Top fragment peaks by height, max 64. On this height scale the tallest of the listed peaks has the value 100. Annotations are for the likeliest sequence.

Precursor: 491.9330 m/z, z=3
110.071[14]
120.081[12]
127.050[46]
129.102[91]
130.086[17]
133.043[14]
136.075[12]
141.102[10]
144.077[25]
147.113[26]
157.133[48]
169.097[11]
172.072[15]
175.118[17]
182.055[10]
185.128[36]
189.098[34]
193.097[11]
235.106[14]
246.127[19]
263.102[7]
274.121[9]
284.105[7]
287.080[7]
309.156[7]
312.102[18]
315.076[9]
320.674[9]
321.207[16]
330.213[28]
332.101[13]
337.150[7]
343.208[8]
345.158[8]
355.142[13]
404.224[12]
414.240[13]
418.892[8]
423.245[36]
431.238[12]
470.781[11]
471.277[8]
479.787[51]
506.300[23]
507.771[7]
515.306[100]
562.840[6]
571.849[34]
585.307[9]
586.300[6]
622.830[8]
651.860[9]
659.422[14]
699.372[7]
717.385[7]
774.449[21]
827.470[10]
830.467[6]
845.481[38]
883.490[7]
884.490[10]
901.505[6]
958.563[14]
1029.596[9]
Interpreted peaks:
129.102: y1-H2O
130.086: y1-NH3
133.043: imm C(cam)
144.077: a1
147.113: y1
157.133: LA-CO internal
172.072: b1
185.128: LA internal
246.127: C[Carbamidomethyl]L-CO internal
274.121: C[Carbamidomethyl]L internal
315.076: b2-NH3
321.207: y5-H2O++
330.213: y5++
332.101: b2
345.158: C[Carbamidomethyl]LA internal
414.240: y7-H2O++
423.245: y7++
470.781: y8-H2O++
471.277: y8-NH3++
479.787: y8++
506.300: y9-H2O++
515.306: y9++
562.840: y10-H2O++
571.849: y10++
651.860: y11++
659.422: y5
774.449: y6
827.470: y7-H2O
845.481: y7
958.563: y8
1029.596: y9
Best hit: [Carbamidomethyl]-NC[Carbamidomethyl]LALADDRKLK
Confidence: strong
Chemical formula: C61H108N20O20S
Intensity explained: 67%
Cleavages seen: 8 of 11
Organism: Mus musculus
Precursor neutral mass: 1472.777 Da

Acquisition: Source organism: Mus musculus. Sample conditions: strain: C57BL/6; material: forebrain; time: postnatal day 0; genotype: Mettl14 conditional knockout (Nestin-Cre); treatment: Ythdf2 antibody pull-down; extract: co-immunoprecipitation, in-gel digest. The digestion used trypsin. Instrument: Q Exactive Plus; fragmentation: HCD.